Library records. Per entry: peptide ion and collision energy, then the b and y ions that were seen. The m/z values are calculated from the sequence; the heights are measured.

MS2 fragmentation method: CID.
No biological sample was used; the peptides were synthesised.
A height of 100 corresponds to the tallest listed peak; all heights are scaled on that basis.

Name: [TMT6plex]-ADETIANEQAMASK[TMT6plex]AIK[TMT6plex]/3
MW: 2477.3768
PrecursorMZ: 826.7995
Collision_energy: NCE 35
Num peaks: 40
301.207 8 b1
376.276 56 y1
416.234 69 b2
459.331 10 y4(2+)
489.360 27 y2
502.847 25 y5(2+)
538.366 30 y6(2+)
545.277 27 b3
560.397 40 y3
603.886 32 y7(2+)
639.404 24 y8(2+)
646.325 44 b4
703.434 50 y9(2+)
759.409 75 b5
767.955 20 y10(2+)
830.446 21 b6
860.495 57 y12(2+)
917.037 20 y13(2+)
917.655 45 y4
944.489 26 b7
960.001 30 b14(2+)
967.561 51 y14(2+)
995.519 88 b15(2+)
1004.687 43 y5
1032.082 100 y15(2+)
1052.061 89 b16(2+)
1073.531 30 b8
1075.724 42 y6
1089.596 31 y16(2+)
1201.590 10 b9
1206.764 24 y7
1272.627 17 b10
1277.802 19 y8
1403.667 6 b11
1405.860 7 y9
1474.704 5 b12
1561.737 6 b13
1648.946 2 y11
1719.983 2 y12
1833.067 1 y13

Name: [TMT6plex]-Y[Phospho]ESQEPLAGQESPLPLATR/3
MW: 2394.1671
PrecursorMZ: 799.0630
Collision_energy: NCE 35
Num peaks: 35
276.167 5 y2
347.204 6 y3
384.242 2 y7(2+)
427.758 1 y8(2+)
460.288 3 y4
473.200 11 b1
492.280 1 y9(2+)
556.309 8 y10(2+)
557.341 39 y5
584.820 14 y11(2+)
602.242 6 b2
620.338 11 y12(2+)
670.425 7 y6
676.880 2 y13(2+)
689.274 7 b3
725.407 36 y14(2+)
767.477 100 y7
789.928 23 y15(2+)
817.333 8 b4
853.957 5 y16(2+)
854.509 45 y8
946.376 70 b5
961.995 5 y18(2+)
983.552 21 y9
1043.428 4 b6
1111.611 8 y10
1156.512 18 b7
1168.632 18 y11
1227.550 24 b8
1239.669 9 y12
1284.571 7 b9
1412.630 2 b10
1541.672 2 b11
1628.704 2 b12
1838.841 1 b14

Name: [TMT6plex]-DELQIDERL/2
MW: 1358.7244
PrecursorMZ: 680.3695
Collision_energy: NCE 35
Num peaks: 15
288.203 8 y2
345.197 6 b1
417.246 64 y3
474.240 7 b2
532.273 2 y4
587.324 5 b3
614.822 14 b8(2+)
645.357 2 y5
715.382 9 b4
773.415 2 y6
828.466 8 b5
886.499 5 y7
943.493 100 b6
1015.542 5 y8
1072.536 6 b7

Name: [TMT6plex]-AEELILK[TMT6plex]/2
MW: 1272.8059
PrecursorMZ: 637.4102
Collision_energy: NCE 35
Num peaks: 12
301.207 26 b1
376.276 74 y1
430.250 54 b2
489.360 100 y2
559.292 95 b3
602.444 62 y3
672.377 72 b4
715.528 61 y4
785.461 85 b5
844.570 47 y5
898.545 48 b6
973.613 34 y6

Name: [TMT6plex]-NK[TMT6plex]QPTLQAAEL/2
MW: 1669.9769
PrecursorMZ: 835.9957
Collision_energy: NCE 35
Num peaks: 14
344.213 1 b1
514.319 6 b5(2+)
531.277 1 y5
570.861 11 b6(2+)
634.890 44 b7(2+)
644.361 1 y6
670.409 55 b8(2+)
701.471 4 b2
705.927 69 b9(2+)
770.448 100 b10(2+)
829.530 10 b3
1027.630 3 b5
1140.714 6 b6
1268.773 2 b7

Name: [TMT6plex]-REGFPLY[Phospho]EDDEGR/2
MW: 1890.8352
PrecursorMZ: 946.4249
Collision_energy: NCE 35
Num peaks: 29
361.183 24 y3
386.271 12 b1
476.210 17 y4
515.314 9 b2
572.335 25 b3
586.789 2 b7(2+)
591.237 6 y5
660.761 2 y10(2+)
689.272 1 y11(2+)
708.824 2 b9(2+)
719.404 24 b4
720.279 9 y6
766.337 7 b10(2+)
816.457 5 b5
830.858 7 b11(2+)
859.369 9 b12(2+)
929.541 100 b6
963.309 1 y7
1076.393 2 y8
1172.570 3 b7
1173.446 21 y9
1301.613 8 b8
1320.514 5 y10
1377.536 13 y11
1416.640 31 b9
1506.578 2 y12
1531.667 30 b10
1660.709 6 b11
1717.731 5 b12

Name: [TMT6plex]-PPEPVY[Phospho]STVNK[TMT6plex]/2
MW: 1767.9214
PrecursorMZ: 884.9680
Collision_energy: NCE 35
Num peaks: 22
376.276 28 y1
424.276 1 b2
490.319 25 y2
553.318 100 b3
560.286 5 y7(2+)
589.387 11 y3
608.812 1 y8(2+)
673.334 2 y9(2+)
690.435 8 y4
721.860 10 y10(2+)
749.440 19 b5
777.467 8 y5
992.469 6 b6
1020.496 7 y6
1079.501 2 b7
1119.565 11 y7
1180.549 4 b8
1216.618 88 y8
1279.617 10 b9
1345.660 2 y9
1393.660 15 b10
1442.713 20 y10

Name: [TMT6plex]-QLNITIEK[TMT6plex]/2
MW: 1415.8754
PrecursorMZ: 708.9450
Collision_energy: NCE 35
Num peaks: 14
358.229 81 b1
376.276 72 y1
471.313 43 b2
505.318 64 y2
585.356 98 b3
618.402 40 y3
698.440 46 b4
719.450 93 y4
799.488 41 b5
832.534 44 y5
912.572 32 b6
946.577 79 y6
1041.614 60 b7
1059.661 100 y7

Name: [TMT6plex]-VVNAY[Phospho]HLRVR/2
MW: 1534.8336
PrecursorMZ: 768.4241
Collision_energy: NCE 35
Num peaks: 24
274.187 18 y2
329.239 92 b1
340.719 2 y5(2+)
428.307 64 b2
430.288 14 y3
497.753 10 y7(2+)
542.350 59 b3
543.373 31 y4
553.784 8 b7(2+)
554.774 12 y8(2+)
604.308 33 y9(2+)
613.387 39 b4
631.834 36 b8(2+)
680.431 57 y5
681.368 63 b9(2+)
856.417 35 b5
923.461 43 y6
993.476 27 b6
994.498 45 y7
1106.560 19 b7
1108.541 70 y8
1207.610 100 y9
1262.661 17 b8
1361.729 44 b9